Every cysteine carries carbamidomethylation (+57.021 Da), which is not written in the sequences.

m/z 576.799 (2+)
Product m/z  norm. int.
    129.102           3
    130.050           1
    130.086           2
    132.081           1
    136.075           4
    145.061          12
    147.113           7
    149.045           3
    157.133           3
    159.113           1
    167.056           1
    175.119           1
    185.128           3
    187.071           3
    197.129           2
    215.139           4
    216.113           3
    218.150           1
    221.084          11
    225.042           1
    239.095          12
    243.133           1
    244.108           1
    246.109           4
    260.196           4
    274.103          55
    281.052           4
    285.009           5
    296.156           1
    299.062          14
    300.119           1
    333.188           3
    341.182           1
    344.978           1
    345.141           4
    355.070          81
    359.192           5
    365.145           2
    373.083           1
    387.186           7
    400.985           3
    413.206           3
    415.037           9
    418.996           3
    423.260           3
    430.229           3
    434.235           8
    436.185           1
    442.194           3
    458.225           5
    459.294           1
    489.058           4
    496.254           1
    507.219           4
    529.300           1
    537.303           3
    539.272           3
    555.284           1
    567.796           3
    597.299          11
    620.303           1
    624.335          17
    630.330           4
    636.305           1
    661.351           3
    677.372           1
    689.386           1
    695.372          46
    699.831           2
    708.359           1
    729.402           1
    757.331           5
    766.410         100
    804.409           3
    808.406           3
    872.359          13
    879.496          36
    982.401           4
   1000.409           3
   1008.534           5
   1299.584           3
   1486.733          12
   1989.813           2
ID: SGEIAASNYIK (99%)
Modified residues: none
Chemical formula: C50H81N13O18
Measured neutral mass: 1151.583 Da
Stretches of unproven order: S1-G2
Identified fragments: 147.113 is y1 +K; 260.196 is y2 +I; 423.260 is y3 +Y; 537.303 is y4 +N; 624.335 is y5 +S; 695.372 is y6 +A; 766.410 is y7 +A; 879.496 is y8 +I; 1008.534 is y9 +E; 145.061 is b2 +SG; 274.103 is b3 +E; 387.186 is b4 +I; 458.225 is b5 +A; 129.102 is y1-H2O; 130.086 is y1-NH3; 496.254 is y9-NH3(2+); 246.109 is a3; 359.192 is a4; 430.229 is a5; 567.796 is precursor-H2O(2+); 157.133 is int. IA-CO; 185.128 is int. IA; 187.071 is int. GE; 215.139 is int. EI-CO; 243.133 is int. EI; 365.145 is int. SNY; 436.185 is int. ASNY; 136.075 is immonium Y

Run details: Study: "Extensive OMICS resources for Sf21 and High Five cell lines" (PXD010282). Organisms in this study: Spodoptera frugiperda and Trichoplusia ni. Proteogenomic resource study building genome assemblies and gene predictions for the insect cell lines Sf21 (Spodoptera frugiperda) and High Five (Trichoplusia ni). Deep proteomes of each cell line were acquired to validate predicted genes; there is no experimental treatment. The sample: strain: High Five; material: cells; extract: tryptic peptides, high pH reversed-phase prefractionated; method: MaxQuant Andromeda peak list, HCD FTMS. Digestion enzyme: trypsin. Fragments with a clear isotope pattern were recalculated as singly charged ions.